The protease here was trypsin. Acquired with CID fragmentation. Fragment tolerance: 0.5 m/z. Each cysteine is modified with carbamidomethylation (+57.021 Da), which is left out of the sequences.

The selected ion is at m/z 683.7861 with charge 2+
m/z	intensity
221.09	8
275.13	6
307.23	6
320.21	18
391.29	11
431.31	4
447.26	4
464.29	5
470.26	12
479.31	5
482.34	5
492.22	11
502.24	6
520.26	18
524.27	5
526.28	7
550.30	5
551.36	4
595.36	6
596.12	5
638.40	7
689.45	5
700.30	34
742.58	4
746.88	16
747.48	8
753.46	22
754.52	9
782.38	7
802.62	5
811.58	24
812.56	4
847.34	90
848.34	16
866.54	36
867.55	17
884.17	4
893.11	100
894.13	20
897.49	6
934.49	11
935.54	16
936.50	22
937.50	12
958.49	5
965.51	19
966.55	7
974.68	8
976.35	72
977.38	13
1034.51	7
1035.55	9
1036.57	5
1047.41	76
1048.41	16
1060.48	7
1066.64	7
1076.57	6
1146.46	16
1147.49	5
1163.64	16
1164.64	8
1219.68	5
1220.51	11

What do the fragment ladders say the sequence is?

Since the precursor at m/z 683.7861 has charge 2+, its neutral mass is 1365.558 Da.

y-ion ladder, read starting at the C-terminus, from H2O plus a proton (19.018):
y2 307.23: +288.21 = a gap that fits C(+57.02) + K/Q (order open)
y3 470.26: +163.03 = Y
y5 700.30: +230.04 = a gap that fits D + D, or E + T, or M + V (order open)
y6 847.34: +147.04 = F
y7 976.35: +129.01 = E
y8 1047.41: +71.06 = A
y9 1146.46: +99.05 = V
MH+ - last y ion: 220.10 = a gap that fits G + Y (order open)

b series | from N-terminus | start H+ (1.007):
b2 221.09: +220.08 = a gap that fits G + Y (order open)
b3 320.21: +99.12 = V
b4 391.29: +71.08 = A
b5 520.26: +128.97 = E
b7 782.38: +262.12 = a gap that fits D + F, or D + M(+15.99), or M + M, or V + Y (order open)
b8 897.49: +115.11 = D
b9 1060.48: +162.99 = Y
b10 1220.51: +160.03 = C(+57.02)
Interval from the last b ion to the full peptide (MH+ less H2O): 128.04 = K/Q

From b 782.38, y 700.30 and the neutral mass: 115.11 = D

These singly charged ions give only part of the sequence: <220.08>VAEFDDYC(K/Q).

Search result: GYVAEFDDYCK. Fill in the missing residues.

- GY: calculated 220.085, observed 220.08
Total: 1365.555 Da calculated, 1365.558 Da from the precursor.

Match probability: 0.99
Peak annotations: {"221.09": "b2", "307.23": "y2", "320.21": "b3", "391.29": "b4", "470.26": "y3", "492.22": "a5", "502.24": "b5-H2O", "520.26": "b5", "524.27": "y8^2", "700.30": "y5", "782.38": "b7", "847.34": "y6", "848.34": "y6 M+1", "897.49": "b8", "958.49": "y7-H2O", "976.35": "y7", "977.38": "y7 M+1", "1047.41": "y8", "1048.41": "y8 M+1", "1060.48": "b9", "1146.46": "y9", "1147.49": "y9 M+1", "1220.51": "b10"}